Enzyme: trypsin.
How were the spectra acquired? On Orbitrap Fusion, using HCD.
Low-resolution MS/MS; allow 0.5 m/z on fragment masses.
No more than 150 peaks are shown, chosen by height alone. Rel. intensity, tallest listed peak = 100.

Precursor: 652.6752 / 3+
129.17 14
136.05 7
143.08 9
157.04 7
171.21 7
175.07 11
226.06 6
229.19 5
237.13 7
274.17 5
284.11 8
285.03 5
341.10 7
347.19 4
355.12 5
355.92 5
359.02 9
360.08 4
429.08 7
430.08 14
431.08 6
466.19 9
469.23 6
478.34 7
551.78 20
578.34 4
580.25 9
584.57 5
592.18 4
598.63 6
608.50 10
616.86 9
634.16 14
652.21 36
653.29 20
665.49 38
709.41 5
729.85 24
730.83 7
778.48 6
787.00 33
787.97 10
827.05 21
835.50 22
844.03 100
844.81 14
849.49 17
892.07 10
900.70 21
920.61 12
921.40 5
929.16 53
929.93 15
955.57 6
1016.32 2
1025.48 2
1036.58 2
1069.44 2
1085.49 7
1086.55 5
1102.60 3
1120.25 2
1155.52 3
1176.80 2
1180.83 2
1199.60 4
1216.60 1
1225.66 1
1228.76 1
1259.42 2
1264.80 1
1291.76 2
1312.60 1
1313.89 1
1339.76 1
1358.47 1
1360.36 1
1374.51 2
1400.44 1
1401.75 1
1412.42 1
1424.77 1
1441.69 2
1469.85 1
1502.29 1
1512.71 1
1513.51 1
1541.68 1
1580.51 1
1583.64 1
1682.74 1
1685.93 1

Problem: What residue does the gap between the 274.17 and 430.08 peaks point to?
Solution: The residue matching the gap of 155.91 is arginine (R), residue mass 156.10.

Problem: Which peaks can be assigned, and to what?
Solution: imm Y = 136.05, y(1) = 175.07, y(2) = 274.17, y(3) = 430.08, y(7)^2 = 478.34, y(8)^2 = 551.78, y(9)^2 = 608.50, y(10)^2 = 665.49, y(11)^2 = 729.85, y(12)^2 = 787.00, y(6) = 827.05, y(13)^2 = 844.03, y(14)^2 = 900.70, y(15)^2 = 929.16, y(8)-NH3 = 1085.49, y(8)-NH3 13C = 1086.55, y(8) = 1102.60, b(14) = 1682.74

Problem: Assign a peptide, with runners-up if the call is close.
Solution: VGINNENLFQYAYRVR
Est. probability: 0.99
Other candidates: none found

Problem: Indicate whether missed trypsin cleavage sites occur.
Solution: 1 skipped, after R14.

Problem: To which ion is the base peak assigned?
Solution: The ion observed at m/z 844.03 is y(13)^2. It represents the last 13 residues (NNENLFQYAYRVR), charge 2+.